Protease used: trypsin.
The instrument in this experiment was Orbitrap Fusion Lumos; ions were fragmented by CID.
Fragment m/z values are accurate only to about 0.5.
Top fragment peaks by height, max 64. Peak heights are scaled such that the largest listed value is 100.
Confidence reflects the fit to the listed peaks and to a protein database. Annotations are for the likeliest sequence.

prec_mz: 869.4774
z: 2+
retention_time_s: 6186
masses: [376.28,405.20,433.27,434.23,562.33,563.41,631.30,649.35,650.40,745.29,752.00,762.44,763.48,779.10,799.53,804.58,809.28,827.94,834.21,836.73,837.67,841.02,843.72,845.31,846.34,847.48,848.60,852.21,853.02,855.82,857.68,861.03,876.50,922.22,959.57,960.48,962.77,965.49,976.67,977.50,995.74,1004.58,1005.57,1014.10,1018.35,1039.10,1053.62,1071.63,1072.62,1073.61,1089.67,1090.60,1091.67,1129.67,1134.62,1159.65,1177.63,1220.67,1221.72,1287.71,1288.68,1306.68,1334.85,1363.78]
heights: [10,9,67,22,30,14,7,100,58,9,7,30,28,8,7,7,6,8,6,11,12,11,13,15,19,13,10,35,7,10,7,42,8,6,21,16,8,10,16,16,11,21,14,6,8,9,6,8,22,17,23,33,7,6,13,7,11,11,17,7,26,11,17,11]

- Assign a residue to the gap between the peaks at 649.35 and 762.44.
  Gap of 113.09 observed, consistent with residue mass 113.08 for leucine or isoleucine (L/I).

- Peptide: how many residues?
  13 residues long.

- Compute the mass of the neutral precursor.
  1736.940 Da, obtained as 2 × (m/z − 1.00728).

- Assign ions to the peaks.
  y1+: 376.28
y2+: 433.27
y3+: 562.33
y4+: 649.35
y5+: 762.44
y7+: 1004.58
y9+: 1220.67
b3+: 405.20
b9+: 1089.67
y4-H2O+: 631.30
b7-H2O+: 845.31
b7-NH3+: 846.34
b9-H2O+: 1071.63
b9-NH3+: 1072.62
b10-NH3+: 1159.65
b11-H2O+: 1287.71
b11-NH3+: 1288.68
y2+ isotope: 434.23
y3+ isotope: 563.41
b7-NH3+ isotope: 847.48
y7+ isotope: 1005.57
b9-NH3+ isotope: 1073.61

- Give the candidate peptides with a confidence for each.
  QYIISEELISEGK[TMT6plex] - near certain, 99%

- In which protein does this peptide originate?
  ADP-sugar pyrophosphatase (NUDT5, Q9UKK9), residues 15 to 27.

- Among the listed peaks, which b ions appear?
  b3 and b9.

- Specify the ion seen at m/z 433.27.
  m/z 433.27 represents y2+, namely the last 2 residues (GK), charge 1+.